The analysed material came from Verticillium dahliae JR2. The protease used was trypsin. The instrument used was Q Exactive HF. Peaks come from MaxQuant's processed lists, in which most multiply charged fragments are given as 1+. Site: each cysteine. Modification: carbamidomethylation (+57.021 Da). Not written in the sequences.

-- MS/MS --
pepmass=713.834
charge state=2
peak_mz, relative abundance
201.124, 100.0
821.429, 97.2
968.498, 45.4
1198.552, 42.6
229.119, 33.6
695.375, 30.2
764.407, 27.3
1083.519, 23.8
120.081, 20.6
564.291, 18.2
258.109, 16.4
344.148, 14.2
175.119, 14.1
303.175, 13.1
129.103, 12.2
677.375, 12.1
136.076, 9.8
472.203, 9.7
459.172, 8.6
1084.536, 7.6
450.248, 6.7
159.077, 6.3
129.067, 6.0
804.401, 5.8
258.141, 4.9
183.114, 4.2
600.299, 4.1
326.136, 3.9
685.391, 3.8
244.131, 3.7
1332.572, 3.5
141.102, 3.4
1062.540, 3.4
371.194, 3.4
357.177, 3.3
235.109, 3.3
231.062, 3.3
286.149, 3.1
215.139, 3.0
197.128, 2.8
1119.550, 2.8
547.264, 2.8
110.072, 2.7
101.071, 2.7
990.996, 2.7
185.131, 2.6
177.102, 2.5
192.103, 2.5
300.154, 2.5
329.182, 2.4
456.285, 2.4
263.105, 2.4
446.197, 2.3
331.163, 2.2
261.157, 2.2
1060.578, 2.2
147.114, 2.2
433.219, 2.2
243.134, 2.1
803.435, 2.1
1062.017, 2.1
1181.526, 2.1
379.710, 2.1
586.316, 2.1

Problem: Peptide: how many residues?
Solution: 12 residues in total.

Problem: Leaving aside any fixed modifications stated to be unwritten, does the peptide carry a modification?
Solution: No modification to report.

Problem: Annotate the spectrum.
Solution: 175.119: y1 | 303.175: y2 | 450.248: y3 | 564.291: y4 | 677.375: y5 | 764.407: y6 | 821.429: y7 | 968.498: y8 | 1083.519: y9 | 1198.552: y10 | 229.119: b2 | 344.148: b3 | 459.172: b4 | 286.149: y2-NH3 | 433.219: y3-NH3 | 547.264: y4-NH3 | 804.401: y7-NH3 | 1181.526: y10-NH3 | 326.136: b3-H2O | 201.124: a2 | 231.062: int. DD | 235.109: int. DF-CO | 263.105: int. DF | 101.071: imm(Q) | 120.081: imm(F)

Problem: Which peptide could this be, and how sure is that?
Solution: DLDDFGSLNFQR
P(correct): 99%

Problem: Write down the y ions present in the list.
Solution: y1, y2, y3, y4, y5, y6, y7, y8, y9 and y10.